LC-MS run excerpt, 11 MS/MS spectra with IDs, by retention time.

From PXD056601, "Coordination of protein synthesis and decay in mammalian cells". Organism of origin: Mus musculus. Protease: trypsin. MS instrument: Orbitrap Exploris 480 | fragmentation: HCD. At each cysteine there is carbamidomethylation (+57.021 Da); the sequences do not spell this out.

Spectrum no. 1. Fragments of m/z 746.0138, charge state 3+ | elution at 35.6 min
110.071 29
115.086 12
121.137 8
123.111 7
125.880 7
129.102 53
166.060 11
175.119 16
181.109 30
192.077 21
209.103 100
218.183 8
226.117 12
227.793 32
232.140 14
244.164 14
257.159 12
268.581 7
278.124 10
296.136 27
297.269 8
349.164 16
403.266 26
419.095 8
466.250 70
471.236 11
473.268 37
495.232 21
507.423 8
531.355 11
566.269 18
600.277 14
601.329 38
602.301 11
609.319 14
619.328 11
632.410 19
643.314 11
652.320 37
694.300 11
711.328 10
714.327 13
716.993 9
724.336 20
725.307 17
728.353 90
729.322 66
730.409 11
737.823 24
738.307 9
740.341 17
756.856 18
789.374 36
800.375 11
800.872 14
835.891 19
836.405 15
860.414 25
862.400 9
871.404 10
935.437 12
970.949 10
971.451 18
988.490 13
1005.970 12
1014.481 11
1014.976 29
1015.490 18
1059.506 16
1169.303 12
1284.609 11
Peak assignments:
209.103  b_2
728.353  y_15(2+)
466.250  y_4
652.320  y_6
789.374  y_7
181.109  a_2
110.071  imm. H
296.136  b_3
860.414  y_8
495.232  b_6
724.336  b_9
835.891  y_18(2+)
971.451  y_9-17
756.856  y_16(2+)
566.269  b_7
740.341  p-17(3+)
1059.506  y_10
349.164  b_4-18
175.119  y_1
232.140  y_2
800.872  y_17(2+)+i
226.117  int PQ
1005.970  y_23-17(2+)
935.437  y_21(2+)
1014.481  y_23(2+)
800.375  y_17(2+)
1284.609  y_12
871.404  y_19(2+)
278.124  b_3-18
970.949  y_22(2+)
862.400  y_19-18(2+)
Candidate: AHSAGAAASGGGGPQAQAHGEPHGR
Confidence: 0.99
Modified residues: none; Share of listed intensity explained: 53%; Order not fixed by the main ion series: A1-H2, G5-A6, P14-Q15, A16-Q17, G20-E21, P22-H23

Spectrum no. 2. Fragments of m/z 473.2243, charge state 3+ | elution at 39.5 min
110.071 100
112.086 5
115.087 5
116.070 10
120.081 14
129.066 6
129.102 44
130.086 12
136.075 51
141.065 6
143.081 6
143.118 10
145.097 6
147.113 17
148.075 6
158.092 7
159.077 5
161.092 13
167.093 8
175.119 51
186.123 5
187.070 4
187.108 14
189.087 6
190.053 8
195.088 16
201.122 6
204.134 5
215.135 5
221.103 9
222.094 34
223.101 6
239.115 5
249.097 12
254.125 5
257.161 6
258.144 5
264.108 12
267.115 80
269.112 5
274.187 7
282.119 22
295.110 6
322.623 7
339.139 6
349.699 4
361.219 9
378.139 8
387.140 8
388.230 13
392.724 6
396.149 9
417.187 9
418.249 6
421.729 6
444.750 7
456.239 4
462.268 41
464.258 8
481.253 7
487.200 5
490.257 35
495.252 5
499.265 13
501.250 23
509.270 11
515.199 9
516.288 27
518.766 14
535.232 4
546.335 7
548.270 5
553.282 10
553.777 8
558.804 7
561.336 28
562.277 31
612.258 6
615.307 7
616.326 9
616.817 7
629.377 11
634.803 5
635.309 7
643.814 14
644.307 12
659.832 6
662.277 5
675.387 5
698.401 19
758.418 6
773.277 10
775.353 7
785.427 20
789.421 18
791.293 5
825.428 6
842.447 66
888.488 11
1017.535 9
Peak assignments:
110.071  imm. H
267.115  a_2
842.447  y_8
175.119  y_1
136.075  imm. Y
462.268  y_4
490.257  y_9(2+)
562.277  y_11(2+)
561.336  y_5
282.119  int SGH
785.427  y_7
698.401  y_6
195.088  int GH
643.814  y_12(2+)
518.766  y_10(2+)
187.108  int SV
161.092  int TS-28
264.108  int SGH-18
553.282  y_11-18(2+)
361.219  y_3
553.777  y_11-17(2+)
167.093  int GH-28
635.309  y_12-17(2+)
158.092  y_1-17
481.253  y_9-18(2+)
274.187  y_2
201.122  int VT
339.139  int SGHG
189.087  int TS
295.110  b_2
421.729  y_8(2+)
257.161  y_2-17
825.428  y_8-17
634.803  y_12-18(2+)
112.086  imm. R-17
349.699  y_6(2+)
Candidate: MYSGHGSHVTSVR
Confidence: 0.99
Modified residues: none; Share of listed intensity explained: 56%; Order not fixed by the main ion series: none

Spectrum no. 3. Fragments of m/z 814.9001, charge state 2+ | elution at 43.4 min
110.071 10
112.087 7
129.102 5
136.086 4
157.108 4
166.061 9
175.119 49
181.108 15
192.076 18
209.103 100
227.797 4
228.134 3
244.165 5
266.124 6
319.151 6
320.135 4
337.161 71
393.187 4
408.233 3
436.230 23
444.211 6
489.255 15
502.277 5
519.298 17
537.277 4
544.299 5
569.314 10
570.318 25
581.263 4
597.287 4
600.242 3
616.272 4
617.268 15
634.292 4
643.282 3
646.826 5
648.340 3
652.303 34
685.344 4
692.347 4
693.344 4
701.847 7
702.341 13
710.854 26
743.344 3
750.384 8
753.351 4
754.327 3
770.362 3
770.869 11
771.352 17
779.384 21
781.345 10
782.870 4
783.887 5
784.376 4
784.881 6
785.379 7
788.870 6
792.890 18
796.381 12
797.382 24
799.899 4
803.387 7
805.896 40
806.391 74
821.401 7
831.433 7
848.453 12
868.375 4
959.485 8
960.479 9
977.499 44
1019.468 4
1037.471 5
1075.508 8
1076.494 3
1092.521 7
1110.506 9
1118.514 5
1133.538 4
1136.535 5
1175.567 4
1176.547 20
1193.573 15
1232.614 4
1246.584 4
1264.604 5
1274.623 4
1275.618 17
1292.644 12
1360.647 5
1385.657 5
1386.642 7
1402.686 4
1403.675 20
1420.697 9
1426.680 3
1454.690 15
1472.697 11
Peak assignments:
209.103  b_2
806.391  p-17(2+)
337.161  b_3
175.119  y_1
977.499  y_8
805.896  p-18(2+)
652.303  b_6
710.854  y_12(2+)
436.230  b_4
779.384  y_13(2+)
1176.547  y_10-17
1403.675  y_12-17
519.298  y_4
1275.618  y_11-17
181.108  a_2
1193.573  y_10
1454.690  b_13
489.255  y_8(2+)
702.341  y_12-17(2+)
848.453  y_7
1292.644  y_11
770.869  y_13-17(2+)
781.345  b_7
110.071  imm. H
1420.697  y_12
1110.506  b_10
960.479  y_8-17
959.485  y_8-18
1075.508  y_9-17
1092.521  y_9
701.847  y_12-18(2+)
112.087  imm. R-17
831.433  y_7-17
319.151  b_3-18
266.124  int HQ
444.211  int QVTD
646.826  y_11(2+)
502.277  y_4-17
537.277  b_5
1175.567  y_10-18
753.351  a_7
157.108  y_1-18
634.292  b_6-18
1274.623  y_11-18
320.135  b_3-17
868.375  b_8
1402.686  y_12-18
597.287  y_10(2+)
648.340  y_5
408.233  a_4
228.134  int QV
1426.680  a_13
Candidate: AHQVTDESLESTRR
Confidence: 0.99
Modified residues: none; Share of listed intensity explained: 71%; Order not fixed by the main ion series: S11-R13

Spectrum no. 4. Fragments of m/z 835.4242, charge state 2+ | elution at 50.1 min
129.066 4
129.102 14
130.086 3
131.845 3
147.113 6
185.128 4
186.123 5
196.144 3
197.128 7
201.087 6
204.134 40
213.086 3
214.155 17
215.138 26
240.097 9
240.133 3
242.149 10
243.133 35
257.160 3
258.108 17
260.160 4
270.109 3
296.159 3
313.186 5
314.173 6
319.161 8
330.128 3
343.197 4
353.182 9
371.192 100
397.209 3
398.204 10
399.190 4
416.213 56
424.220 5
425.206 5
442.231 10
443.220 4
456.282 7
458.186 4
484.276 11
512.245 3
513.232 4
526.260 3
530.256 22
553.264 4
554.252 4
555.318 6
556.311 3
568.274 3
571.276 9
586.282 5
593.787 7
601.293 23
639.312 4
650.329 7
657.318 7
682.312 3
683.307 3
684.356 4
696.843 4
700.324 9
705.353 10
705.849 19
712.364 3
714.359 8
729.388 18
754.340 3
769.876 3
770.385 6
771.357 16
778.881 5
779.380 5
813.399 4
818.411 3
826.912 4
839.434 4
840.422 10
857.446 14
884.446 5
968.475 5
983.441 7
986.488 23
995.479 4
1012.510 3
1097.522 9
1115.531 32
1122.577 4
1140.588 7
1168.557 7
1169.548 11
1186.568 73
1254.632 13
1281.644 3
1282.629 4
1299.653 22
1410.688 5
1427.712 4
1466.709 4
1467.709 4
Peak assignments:
371.192  b_3
1186.568  y_11
416.213  y_4
204.134  y_2
243.133  b_2
1115.531  y_10
215.138  a_2
601.293  y_6
986.488  y_9
1299.653  y_12
530.256  y_5
705.849  y_13-17(2+)
729.388  y_7
214.155  int QI-28
258.108  int EQ
129.102  y_1-18
857.446  y_8
1254.632  b_11
484.276  b_4
1169.548  y_11-17
442.231  int EQIA
705.353  y_13-18(2+)
242.149  int QI
840.422  y_8-17
398.204  y_4-18
353.182  b_3-18
240.097  int EQ-18
1097.522  y_10-18
319.161  y_3
714.359  y_13(2+)
456.282  a_4
1140.588  b_10
1168.557  y_11-18
650.329  y_12(2+)
593.787  y_11(2+)
147.113  y_1
555.318  b_5
201.087  int AE
314.173  int IAE
779.380  y_14(2+)+i
968.475  y_9-18
186.123  y_2-18
1410.688  y_13-17
313.186  int QIA
778.881  y_14(2+)
1427.712  y_13
813.399  b_7
513.232  y_5-17
839.434  y_8-18
684.356  b_6
458.186  int AEEQ
1282.629  y_12-17
399.190  y_4-17
343.197  a_3
826.912  p-17(2+)
1467.709  b_13+i
1122.577  b_10-18
185.128  int IA
1466.709  b_13
330.128  int AEE
130.086  y_1-17
769.876  y_14-18(2+)
1281.644  y_12-18
213.086  int PD
257.160  int QK
270.109  int PDG
712.364  y_7-17
296.159  int IAE-18
512.245  y_5-18
Candidate: LEQIAEEQKANPDGK
Confidence: 0.99
Modified residues: none; Share of listed intensity explained: 85%; Order not fixed by the main ion series: none

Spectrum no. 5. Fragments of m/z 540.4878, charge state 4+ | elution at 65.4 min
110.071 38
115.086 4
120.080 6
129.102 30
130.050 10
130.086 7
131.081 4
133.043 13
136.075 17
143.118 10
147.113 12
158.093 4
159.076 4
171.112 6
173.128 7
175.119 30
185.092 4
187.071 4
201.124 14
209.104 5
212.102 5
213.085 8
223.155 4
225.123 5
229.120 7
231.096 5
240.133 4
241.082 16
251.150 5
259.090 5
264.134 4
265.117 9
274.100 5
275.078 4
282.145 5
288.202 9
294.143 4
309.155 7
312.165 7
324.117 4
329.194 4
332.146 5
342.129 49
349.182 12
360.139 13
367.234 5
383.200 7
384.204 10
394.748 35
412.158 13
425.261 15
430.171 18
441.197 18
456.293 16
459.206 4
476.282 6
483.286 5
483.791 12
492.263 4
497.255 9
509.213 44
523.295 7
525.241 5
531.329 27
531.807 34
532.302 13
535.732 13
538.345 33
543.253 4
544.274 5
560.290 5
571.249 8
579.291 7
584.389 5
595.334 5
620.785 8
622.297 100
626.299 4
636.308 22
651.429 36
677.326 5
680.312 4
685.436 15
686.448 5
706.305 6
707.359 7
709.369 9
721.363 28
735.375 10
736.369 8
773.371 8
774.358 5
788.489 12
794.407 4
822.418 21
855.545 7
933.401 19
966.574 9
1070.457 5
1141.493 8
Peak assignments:
110.071  imm. H
175.119  y_1
933.401  y_7
133.043  imm. C(cam)
535.732  y_8(2+)
143.118  a_2
497.255  y_4
620.785  y_10(2+)
773.371  y_6
571.249  y_9(2+)
1141.493  y_9
120.080  imm. F
171.112  b_2
1070.457  y_8
626.299  y_5
158.093  y_1-17
Candidate: VACNTCNVVAHCFENAHR
Confidence: 0.90
Modified residues: only the fixed ones; Share of listed intensity explained: 16%; Order not fixed by the main ion series: V1-A2, C3-V8, N15-H17
Further peaks fit a co-eluting peptide: EYHLLHLR, 2+, precursor 540.80. Ions: y_2 288.202, y_3 425.261, b_3 430.171, y_4 538.345, b_4 543.253, y_5 651.429, y_6 788.489

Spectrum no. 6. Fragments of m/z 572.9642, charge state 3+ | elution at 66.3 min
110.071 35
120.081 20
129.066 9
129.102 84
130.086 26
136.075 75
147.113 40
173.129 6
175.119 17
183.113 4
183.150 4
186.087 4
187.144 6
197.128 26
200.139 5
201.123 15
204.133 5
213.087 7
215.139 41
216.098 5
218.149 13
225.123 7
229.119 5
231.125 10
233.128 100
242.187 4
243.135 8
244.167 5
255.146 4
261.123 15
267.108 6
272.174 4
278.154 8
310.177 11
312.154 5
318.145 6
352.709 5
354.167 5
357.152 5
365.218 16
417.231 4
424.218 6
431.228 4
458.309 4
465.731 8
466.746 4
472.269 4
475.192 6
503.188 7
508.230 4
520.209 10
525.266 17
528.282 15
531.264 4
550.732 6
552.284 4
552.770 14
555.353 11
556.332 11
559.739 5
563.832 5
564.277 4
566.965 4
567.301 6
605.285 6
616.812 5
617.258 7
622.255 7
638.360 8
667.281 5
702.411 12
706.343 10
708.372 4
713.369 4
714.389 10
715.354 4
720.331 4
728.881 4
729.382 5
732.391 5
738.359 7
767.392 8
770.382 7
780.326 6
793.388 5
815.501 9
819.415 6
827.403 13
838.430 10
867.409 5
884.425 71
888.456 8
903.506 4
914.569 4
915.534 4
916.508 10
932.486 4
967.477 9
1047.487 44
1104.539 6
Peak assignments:
129.102  y_1-18
136.075  imm. Y
215.139  a_2
147.113  y_1
110.071  imm. H
130.086  y_1-17
525.266  y_4
552.770  y_9(2+)
310.177  y_2
838.430  y_7
967.477  y_8
767.392  y_6
243.135  b_2
225.123  b_2-18
424.218  y_3
1104.539  y_9
567.301  p-18(3+)+i
354.167  b_3-18
616.812  y_10(2+)
729.382  y_12-18(2+)+i
466.746  b_8-18(2+)
531.264  b_9-18(2+)
932.486  b_8-18
728.881  y_12-18(2+)
431.228  b_7-18(2+)
566.965  p-18(3+)
Candidate: ELELKHEAEITNYK
Confidence: 0.99
Modified residues: none; Share of listed intensity explained: 37%; Order not fixed by the main ion series: E1-L2, E3-L4, E9-I10

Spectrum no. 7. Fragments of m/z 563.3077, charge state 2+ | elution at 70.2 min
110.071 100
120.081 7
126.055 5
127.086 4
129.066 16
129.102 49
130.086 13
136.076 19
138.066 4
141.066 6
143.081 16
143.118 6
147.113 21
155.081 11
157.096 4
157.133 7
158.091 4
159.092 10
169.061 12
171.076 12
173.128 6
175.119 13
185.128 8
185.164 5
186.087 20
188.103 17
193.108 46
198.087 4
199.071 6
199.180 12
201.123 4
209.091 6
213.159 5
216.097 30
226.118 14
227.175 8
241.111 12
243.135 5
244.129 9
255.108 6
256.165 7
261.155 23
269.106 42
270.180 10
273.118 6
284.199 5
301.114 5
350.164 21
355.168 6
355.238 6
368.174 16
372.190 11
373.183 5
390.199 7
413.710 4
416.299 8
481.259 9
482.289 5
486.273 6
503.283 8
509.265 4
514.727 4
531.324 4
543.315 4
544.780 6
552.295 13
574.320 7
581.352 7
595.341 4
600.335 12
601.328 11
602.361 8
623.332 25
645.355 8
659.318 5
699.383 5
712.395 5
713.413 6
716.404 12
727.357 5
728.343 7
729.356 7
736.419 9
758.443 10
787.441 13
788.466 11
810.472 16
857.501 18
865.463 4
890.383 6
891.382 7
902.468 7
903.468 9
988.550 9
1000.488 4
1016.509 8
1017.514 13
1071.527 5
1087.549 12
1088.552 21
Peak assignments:
110.071  imm. H
129.102  y_1-18
269.106  b_2
623.332  b_6
261.155  y_2
350.164  b_3-18
147.113  y_1
857.501  y_8
368.174  b_3
130.086  y_1-17
552.295  b_5
241.111  a_2
372.190  y_3-18
758.443  y_7
481.259  b_4
244.129  y_2-17
736.419  b_7
988.550  y_9
503.283  y_4
645.355  y_6
390.199  y_3
256.165  int LAA
574.320  y_5
865.463  b_8
595.341  a_6
Candidate: HMVLAALENK
Confidence: 0.99
Modified residues: none; Share of listed intensity explained: 41%; Order not fixed by the main ion series: none
Further peaks fit a co-eluting peptide: NTGVILANDANADRLK, 3+, precursor 562.30. Ions: b_2 216.097, b_3 273.118, y_3 416.299, y_4 531.324, y_5 602.361, y_6 716.404, y_7 787.441, y_8 902.468, y_9 1016.509, y_10 1087.549

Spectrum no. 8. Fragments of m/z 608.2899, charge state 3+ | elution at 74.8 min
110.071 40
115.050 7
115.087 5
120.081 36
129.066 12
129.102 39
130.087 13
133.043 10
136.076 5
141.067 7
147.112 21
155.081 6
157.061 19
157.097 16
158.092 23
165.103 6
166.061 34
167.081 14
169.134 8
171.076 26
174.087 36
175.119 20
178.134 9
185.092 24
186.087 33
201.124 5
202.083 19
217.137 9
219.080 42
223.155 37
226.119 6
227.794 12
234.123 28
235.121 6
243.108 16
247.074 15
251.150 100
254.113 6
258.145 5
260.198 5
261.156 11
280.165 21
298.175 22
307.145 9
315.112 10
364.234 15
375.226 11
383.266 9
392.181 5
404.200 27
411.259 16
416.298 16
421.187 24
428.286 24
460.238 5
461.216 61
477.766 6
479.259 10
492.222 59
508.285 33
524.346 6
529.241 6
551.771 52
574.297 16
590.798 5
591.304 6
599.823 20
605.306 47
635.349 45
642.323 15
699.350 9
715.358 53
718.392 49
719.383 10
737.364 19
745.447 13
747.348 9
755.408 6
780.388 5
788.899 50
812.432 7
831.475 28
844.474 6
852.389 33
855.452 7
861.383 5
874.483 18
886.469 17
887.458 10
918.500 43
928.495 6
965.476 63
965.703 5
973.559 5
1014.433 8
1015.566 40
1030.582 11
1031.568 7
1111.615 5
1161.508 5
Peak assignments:
715.358  y_12(2+)
788.899  y_13(2+)
635.349  y_11(2+)
219.080  a_2
120.081  imm. F
158.092  y_1-17
175.119  y_1
886.469  y_7
416.298  y_3
247.074  b_2
133.043  imm. C(cam)
780.388  y_13-17(2+)
Candidate: DMFCAGRVPEEDLKR
Confidence: 0.99
Modified residues: only the fixed ones; Share of listed intensity explained: 17%; Order not fixed by the main ion series: D1-M2, A5-V8, P9-D12, L13-K14
Further peaks fit a co-eluting peptide: NSPSLLIACNK, 2+, precursor 608.82. Ions: y_1 147.112, b_2 202.083, y_2 261.156, y_3 421.187, y_4 492.222, y_5 605.306, y_6 718.392, y_7 831.475, y_9 1015.566

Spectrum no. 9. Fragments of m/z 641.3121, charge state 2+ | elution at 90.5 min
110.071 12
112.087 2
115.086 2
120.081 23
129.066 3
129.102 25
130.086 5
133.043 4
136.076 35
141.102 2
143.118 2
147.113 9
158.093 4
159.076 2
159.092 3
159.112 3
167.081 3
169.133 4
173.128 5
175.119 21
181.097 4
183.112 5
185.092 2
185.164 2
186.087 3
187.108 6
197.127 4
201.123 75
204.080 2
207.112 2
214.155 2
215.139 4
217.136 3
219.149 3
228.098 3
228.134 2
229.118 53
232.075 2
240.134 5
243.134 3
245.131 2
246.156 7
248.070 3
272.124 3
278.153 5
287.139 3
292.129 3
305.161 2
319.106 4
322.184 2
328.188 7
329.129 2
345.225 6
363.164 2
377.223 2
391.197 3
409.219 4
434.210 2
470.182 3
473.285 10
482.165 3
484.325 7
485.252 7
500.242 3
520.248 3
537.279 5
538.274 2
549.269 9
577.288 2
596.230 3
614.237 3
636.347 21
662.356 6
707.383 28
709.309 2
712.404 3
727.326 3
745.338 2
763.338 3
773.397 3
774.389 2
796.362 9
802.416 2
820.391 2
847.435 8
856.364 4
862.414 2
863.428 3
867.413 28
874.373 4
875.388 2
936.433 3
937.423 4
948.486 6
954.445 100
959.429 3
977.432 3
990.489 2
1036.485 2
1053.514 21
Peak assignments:
954.445  y_8
201.123  a_2
229.118  b_2
136.076  imm. Y
867.413  y_7
707.383  y_6
175.119  y_1
1053.514  y_9
636.347  y_5
473.285  y_4
328.188  b_3
246.156  y_2
187.108  int VS
345.225  y_3
133.043  imm. C(cam)
319.106  int SCA
158.093  y_1-17
248.070  int SC
292.129  int YQ
159.112  int VS-28
936.433  y_8-18
391.197  int YQV
363.164  int AYQ
112.087  imm. R-17
1036.485  b_9
434.210  y_7(2+)
228.134  int QV
204.080  int CA-28
232.075  int CA
Candidate: DLVSCAYQVAR
Confidence: 0.90
Modified residues: only the fixed ones; Share of listed intensity explained: 60%; Order not fixed by the main ion series: D1-L2

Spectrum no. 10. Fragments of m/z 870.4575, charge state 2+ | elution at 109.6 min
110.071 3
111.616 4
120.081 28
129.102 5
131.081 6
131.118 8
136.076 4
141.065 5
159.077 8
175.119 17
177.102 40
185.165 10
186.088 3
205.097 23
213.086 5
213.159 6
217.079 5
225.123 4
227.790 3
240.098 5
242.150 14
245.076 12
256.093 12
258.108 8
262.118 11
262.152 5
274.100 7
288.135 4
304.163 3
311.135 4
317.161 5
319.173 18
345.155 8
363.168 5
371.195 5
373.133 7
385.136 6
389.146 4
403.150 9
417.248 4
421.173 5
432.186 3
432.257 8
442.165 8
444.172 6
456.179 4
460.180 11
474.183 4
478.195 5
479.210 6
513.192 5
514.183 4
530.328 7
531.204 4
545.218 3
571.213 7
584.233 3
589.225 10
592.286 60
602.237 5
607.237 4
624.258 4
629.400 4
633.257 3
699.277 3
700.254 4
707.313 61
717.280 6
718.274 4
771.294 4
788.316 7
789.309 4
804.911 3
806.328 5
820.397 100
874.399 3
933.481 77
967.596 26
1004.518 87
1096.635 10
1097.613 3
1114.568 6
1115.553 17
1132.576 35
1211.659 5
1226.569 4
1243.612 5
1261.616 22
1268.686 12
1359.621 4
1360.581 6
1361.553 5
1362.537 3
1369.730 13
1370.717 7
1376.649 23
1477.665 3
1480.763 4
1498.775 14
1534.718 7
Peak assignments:
967.596  y_8
175.119  y_1
1498.775  y_13
242.150  b_2
1369.730  y_12
1268.686  y_11
1096.635  y_9
530.328  y_4
371.195  b_3
1211.659  y_10
225.123  b_2-17
417.248  y_3
1480.763  y_13-18
629.400  y_5
804.911  y_14-18(2+)
304.163  y_2
Candidate: IQETGDEPLQVLIER
Confidence: 0.90
Modified residues: none; Share of listed intensity explained: 13%; Order not fixed by the main ion series: I1-Q2, P8-Q10
Further peaks fit a co-eluting peptide: GFGTDEQAIIDCLGSR, 2+, precursor 869.90. Ions: b_2 205.097, b_3 262.118, y_2 262.152, y_3 319.173, b_4 363.168, y_4 432.257, b_5 478.195, y_5 592.286, b_6 607.237, y_6 707.313, b_8 806.328, y_7 820.397, y_8 933.481, y_9 1004.518, y_10 1132.576, y_11 1261.616, y_12 1376.649, b_14 1477.665, y_14 1534.718

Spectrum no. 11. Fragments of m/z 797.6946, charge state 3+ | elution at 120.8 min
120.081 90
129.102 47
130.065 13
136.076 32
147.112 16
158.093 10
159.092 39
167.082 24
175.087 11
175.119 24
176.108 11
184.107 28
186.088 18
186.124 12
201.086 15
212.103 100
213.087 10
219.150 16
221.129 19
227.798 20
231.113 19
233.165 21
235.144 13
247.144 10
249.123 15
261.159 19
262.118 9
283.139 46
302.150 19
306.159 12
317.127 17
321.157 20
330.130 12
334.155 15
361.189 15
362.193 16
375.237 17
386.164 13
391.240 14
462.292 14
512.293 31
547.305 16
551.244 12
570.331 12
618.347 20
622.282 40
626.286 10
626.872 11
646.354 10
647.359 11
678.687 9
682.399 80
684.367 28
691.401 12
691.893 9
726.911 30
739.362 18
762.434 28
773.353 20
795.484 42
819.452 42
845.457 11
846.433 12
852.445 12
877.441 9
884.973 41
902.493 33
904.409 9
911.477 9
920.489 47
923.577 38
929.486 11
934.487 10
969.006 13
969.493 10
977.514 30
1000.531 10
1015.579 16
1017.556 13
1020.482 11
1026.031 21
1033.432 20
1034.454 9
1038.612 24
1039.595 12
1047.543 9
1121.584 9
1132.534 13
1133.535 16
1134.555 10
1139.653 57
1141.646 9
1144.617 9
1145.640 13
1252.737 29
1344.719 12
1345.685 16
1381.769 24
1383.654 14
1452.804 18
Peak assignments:
120.081  imm. F
129.102  y_1-18
773.353  b_6
1033.432  b_8
739.362  y_6
147.112  y_1
249.123  b_4(2+)
852.445  y_7
626.286  b_5
904.409  b_7
Candidate: NRPEEFMEMNNFIETFSQK
Confidence: 0.90
Modified residues: none; Share of listed intensity explained: 12%; Order not fixed by the main ion series: N1-E4, M9-F12, E14-Q18